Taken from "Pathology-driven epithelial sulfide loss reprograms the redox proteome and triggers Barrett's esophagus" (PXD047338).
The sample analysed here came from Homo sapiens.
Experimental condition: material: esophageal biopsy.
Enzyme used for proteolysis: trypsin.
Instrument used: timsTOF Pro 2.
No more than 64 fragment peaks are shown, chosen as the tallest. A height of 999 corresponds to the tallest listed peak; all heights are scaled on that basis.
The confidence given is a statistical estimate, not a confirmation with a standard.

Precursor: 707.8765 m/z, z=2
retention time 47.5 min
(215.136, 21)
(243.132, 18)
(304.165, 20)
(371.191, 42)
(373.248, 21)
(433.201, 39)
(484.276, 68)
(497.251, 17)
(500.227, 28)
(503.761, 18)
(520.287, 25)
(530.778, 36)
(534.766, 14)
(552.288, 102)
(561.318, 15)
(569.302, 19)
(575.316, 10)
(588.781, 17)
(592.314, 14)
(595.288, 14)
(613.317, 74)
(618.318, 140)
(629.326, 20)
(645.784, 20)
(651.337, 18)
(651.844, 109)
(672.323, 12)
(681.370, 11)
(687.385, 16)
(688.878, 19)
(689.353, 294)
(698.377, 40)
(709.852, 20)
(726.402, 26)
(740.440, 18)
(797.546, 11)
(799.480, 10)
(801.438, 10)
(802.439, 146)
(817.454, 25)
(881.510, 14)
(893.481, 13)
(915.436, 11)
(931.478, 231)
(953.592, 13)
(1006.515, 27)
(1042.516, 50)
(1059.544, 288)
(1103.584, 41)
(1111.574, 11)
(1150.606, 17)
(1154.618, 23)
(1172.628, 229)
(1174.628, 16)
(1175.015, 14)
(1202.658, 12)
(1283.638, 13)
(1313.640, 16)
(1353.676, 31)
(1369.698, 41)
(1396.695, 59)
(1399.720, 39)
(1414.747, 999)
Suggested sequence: IELQEIAGKEER - 0.99
Formula: C60H103N17O22
Theoretical neutral mass: 1413.7464 Da
Backbone bonds with an ion: 9 of 11
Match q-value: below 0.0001
Organism: Homo sapiens
Measured neutral mass: 1413.738 Da
Residues whose order the peaks leave open: G8-K9, E11-R12
Labelled peaks: parent = 1414.75; y6 = 689.35; y9 = 1059.54; y8 = 931.48; y10 = 1172.63; y7 = 802.44; y5 = 618.32; b5 = 613.32; b4 = 484.28; y9-NH3 = 1042.52; internal-ELQ = 371.19; y3 = 433.20; b6 = 726.40; y10-H2O = 1154.62; a2 = 215.14; y2 = 304.17; y11++ = 651.34; b2 = 243.13; y11-H2O = 1283.64; y6-NH3 = 672.32